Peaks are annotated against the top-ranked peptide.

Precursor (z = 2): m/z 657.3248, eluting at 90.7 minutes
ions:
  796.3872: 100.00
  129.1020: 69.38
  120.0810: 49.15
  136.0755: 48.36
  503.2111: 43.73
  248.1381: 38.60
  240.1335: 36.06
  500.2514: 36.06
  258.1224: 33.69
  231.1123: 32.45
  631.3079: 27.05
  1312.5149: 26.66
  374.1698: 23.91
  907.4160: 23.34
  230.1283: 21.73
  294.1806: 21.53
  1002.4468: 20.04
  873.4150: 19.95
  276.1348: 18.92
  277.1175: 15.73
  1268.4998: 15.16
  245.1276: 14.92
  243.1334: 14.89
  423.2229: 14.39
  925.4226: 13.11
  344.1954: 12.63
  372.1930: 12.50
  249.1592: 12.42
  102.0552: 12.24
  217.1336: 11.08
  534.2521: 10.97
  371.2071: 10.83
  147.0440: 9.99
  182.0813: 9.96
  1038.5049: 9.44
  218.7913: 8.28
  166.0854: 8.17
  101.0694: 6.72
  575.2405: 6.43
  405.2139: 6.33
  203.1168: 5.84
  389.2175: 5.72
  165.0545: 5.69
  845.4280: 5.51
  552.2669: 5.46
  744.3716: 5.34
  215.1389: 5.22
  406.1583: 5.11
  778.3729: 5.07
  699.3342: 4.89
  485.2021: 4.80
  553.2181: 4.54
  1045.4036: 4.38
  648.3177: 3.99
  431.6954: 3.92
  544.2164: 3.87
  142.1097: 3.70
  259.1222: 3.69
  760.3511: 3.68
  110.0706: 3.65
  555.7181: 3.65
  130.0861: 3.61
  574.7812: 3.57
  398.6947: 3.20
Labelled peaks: 166.0854 [y1 +F], 294.1806 [y2 +K], 423.2229 [y3 +E], 552.2669 [y4 +E], 699.3342 [y5 +F], 796.3872 [y6 +P], 398.6947 [y6^2], 925.4226 [y7 +E], 1038.5049 [y8 +I], 276.1348 [b2 +QF], 389.2175 [b3 +I], 574.7812 [b9^2], 405.2139 [y3-18], 534.2521 [y4-18], 778.3729 [y6-18], 907.4160 [y7-18], 258.1224 [b2-18], 371.2071 [b3-18], 372.1930 [b3-17], 500.2514 [b4-18], 744.3716 [b6-18], 873.4150 [b7-18], 1002.4468 [b8-18], 101.0694 [a1], 248.1381 [a2], 648.3177 [precursor-18^2], 215.1389 [internal IE-28], 217.1336 [internal PF-28], 243.1334 [internal IE], 245.1276 [internal PF], 277.1175 [internal FE], 374.1698 [internal EPF], 406.1583 [internal FEE], 503.2111 [internal EPFE], 631.3079 [internal PFEEK], 102.0552 [imm(E)], 120.0810 [imm(F)]
Leading candidate: QFIEPFEEKF
How sure: 0.99
PTMs: none
Formula: C64H88N12O18
Calculated monoisotopic mass: 1312.6340 Da
Precursor mass error: +0.8 ppm
Bonds covered: 8 of 9
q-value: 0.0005
Protein match: CCR4-NOT transcription complex subunit 10 (CNOT10, Q9H9A5)
Protein's organism: Homo sapiens
Order taken from the database: Q1-F2

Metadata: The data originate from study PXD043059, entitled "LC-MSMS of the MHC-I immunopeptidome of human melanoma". Sample species: Homo sapiens. Note that the peptides were measured with no protease digestion. The instrument used was orbitrap.